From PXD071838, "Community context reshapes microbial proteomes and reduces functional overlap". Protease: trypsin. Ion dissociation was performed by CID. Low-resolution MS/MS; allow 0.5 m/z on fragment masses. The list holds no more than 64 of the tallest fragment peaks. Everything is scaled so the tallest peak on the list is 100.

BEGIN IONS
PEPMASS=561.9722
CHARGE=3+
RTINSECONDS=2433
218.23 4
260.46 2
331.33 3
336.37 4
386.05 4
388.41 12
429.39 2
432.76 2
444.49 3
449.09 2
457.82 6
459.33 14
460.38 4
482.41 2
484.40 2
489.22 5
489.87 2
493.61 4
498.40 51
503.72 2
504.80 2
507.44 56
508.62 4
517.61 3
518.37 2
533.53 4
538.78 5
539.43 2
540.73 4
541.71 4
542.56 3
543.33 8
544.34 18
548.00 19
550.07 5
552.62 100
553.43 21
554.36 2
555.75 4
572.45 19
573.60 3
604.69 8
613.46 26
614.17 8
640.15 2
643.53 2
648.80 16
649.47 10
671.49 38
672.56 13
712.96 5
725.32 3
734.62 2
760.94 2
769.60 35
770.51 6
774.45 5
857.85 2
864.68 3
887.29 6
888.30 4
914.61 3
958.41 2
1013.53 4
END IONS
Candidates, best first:
  DRPSQGEGSVVIAQIK	99%
Elemental formula: C71H122N22O25 | Error: -0.2 ppm | Source protein: SH3 domain-containing protein (SAMN02745229_02821, A0A1M5ZXX2) | Stretches of unproven order: D1-E7, G8-V10
Marked peaks: {"507.44": "b(10)(2+)", "498.40": "b(10)-18(2+)", "671.49": "y(6)", "769.60": "b(15)(2+)", "613.46": "b(12)(2+)", "548.00": "b(11)-18(2+)", "572.45": "y(5)", "648.80": "b(13)(2+)", "459.33": "y(4)", "672.56": "y(6) iso1", "388.41": "y(3)", "712.96": "b(14)(2+)", "336.37": "y(6)(2+)", "1013.53": "b(10)", "460.38": "y(4) iso1", "914.61": "y(9)", "573.60": "y(5) iso1"}